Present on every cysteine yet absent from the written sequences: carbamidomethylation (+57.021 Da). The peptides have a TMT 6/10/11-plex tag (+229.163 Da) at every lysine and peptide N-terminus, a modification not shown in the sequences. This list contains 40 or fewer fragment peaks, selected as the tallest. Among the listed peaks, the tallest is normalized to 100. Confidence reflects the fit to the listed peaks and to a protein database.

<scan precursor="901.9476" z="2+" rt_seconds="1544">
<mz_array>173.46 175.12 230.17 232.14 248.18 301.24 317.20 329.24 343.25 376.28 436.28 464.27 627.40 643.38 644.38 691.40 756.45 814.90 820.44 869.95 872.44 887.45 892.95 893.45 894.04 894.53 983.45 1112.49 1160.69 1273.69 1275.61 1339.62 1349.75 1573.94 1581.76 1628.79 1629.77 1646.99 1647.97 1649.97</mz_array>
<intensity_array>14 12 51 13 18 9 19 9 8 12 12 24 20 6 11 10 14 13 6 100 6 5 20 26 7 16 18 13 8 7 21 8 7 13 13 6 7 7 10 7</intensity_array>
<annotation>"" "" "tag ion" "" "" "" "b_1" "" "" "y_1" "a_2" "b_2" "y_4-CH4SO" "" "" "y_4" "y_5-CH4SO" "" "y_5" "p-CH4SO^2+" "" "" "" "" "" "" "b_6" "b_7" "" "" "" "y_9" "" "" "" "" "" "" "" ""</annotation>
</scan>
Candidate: SFPCFDEPAM[Oxidation]K, probability 99%
Modifications: oxidation on M10 | Monoisotopic mass: 1801.8785 Da | Mass error: +1.2 ppm | Intensity explained: 51% | Bond coverage: 5 of 10 | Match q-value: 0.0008 | From protein: Aminopeptidase N (ANPEP, P15144) | Precursor neutral mass: 1801.881 Da | Stretches of unproven order: P3-D6, P8-M10

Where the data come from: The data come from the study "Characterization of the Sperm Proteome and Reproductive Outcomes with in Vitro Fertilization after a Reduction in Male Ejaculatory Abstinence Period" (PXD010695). Sample source (organism): Homo sapiens. Sample conditions: material: sperm from semen; clinical group: normal. Digestion protease: trypsin. Instrument used: Orbitrap Fusion. Fragmentation used: HCD.